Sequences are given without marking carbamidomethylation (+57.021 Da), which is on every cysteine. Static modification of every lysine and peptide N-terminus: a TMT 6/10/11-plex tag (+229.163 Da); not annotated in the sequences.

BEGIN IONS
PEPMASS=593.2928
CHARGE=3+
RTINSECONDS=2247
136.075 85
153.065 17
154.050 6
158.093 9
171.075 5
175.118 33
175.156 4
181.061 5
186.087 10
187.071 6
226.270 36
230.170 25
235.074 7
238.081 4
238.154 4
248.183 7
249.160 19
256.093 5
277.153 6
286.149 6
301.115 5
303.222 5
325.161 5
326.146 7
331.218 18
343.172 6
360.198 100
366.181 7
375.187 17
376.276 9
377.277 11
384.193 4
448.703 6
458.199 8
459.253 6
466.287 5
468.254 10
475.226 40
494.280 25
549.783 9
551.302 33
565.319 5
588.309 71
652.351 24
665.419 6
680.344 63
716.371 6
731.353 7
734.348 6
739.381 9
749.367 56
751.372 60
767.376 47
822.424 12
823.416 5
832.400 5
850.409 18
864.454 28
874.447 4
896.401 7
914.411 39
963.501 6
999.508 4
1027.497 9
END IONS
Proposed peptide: TYGESM[Oxidation]LYLDGQR [very high]
Mods: oxidation on M6
Chemical formula: C74[13C]4H121N18[15N]O26S
Cleavages seen: 11 of 12
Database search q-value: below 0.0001
Source protein: Acyl-coenzyme A thioesterase 9, mitochondrial (ACOT9, Q9Y305)
Protein's organism: Homo sapiens
Order not shown by the fragments: G11-Q12
Annotation:
Y immonium 136.08
y1-NH3 158.09
y1 175.12
int GQ 186.09
int GE 187.07
tag ion 230.17
int SM[Oxidation] 235.07
int LY-CO 249.16
int LY 277.15
y2-NH3 286.15
int DGQ 301.12
a1 303.22
b1 331.22
y3-NH3 343.17
y3 360.20
y4-NH3 458.20
a2 466.29
y4 475.23
b2 494.28
b3 551.30
y5 588.31
a4 652.35
b4 680.34
y6-NH3 734.35
a5 739.38
b5-H2O 749.37
y6 751.37
b5 767.38
b6-CH4SO 850.41
y7 864.45
b6-H2O 896.40
b6 914.41
b7-CH4SO 963.50
b7 1027.50

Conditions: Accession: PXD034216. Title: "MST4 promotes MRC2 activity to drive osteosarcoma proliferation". Taxon: Homo sapiens. Recorded for this sample: strain: SaOS-2; material: osteosarcoma cells; tmt mix: MST4 overexpression and empty vector control, three replicates each. Digestion of the proteins employed trypsin. Data were collected with HCD fragmentation on Orbitrap Fusion.